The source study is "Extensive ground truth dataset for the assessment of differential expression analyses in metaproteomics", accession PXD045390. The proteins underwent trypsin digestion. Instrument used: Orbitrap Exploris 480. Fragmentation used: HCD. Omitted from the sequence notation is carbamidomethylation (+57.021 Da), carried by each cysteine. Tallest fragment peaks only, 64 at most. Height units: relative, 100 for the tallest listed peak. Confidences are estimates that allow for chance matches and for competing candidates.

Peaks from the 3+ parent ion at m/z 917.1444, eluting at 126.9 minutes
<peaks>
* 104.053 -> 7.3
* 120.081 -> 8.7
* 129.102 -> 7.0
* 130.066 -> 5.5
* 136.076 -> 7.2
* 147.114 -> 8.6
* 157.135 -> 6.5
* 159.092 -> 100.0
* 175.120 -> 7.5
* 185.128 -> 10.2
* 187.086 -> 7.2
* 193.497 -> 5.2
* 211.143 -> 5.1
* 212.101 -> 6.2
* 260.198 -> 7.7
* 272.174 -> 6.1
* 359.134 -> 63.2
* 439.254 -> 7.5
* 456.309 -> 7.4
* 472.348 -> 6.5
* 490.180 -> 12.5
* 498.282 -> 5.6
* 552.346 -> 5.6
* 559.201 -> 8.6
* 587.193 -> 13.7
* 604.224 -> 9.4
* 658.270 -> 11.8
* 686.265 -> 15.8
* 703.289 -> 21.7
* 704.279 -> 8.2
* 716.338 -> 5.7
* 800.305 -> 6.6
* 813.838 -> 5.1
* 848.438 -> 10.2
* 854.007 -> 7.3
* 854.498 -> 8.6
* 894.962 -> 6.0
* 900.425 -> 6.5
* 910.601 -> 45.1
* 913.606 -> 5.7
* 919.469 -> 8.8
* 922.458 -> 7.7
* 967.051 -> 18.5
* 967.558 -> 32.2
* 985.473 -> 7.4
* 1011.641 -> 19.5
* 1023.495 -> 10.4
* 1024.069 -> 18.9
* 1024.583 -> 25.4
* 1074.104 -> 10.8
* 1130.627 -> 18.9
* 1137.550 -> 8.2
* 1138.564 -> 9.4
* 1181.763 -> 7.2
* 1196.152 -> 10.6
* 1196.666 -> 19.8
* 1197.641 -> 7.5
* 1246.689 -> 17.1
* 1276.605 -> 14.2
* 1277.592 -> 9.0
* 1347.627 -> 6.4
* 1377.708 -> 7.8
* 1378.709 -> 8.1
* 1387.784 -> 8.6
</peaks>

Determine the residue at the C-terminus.
K (lysine).

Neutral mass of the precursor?
The value is 2748.411 Da, the product of (m/z − 1.00728) and 3.

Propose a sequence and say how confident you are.
DGWMNVNPEGPKDQGLTPLLDLVLK - near certain, 99%

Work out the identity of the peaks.
104.053 = immonium M; 129.102 = y(1)-H2O; 147.114 = y(1); 159.092 = immonium W; 211.143 = int. PL; 260.198 = y(2); 359.134 = b(3); 439.254 = int. PLLD; 472.348 = y(4); 490.180 = b(4); 587.193 = b(5)-NH3; 604.224 = b(5); 686.265 = b(6)-NH3; 703.289 = b(6); 800.305 = b(7)-NH3; 854.007 = y(16)²⁺; 910.601 = y(8); 967.051 = y(18)²⁺; 967.558 = y(18)²⁺ isotope; 1011.641 = y(9); 1024.069 = y(19)²⁺; 1130.627 = y(21)²⁺; 1181.763 = y(11); 1196.152 = y(22)²⁺

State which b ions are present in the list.
b3, b4, b5 and b6.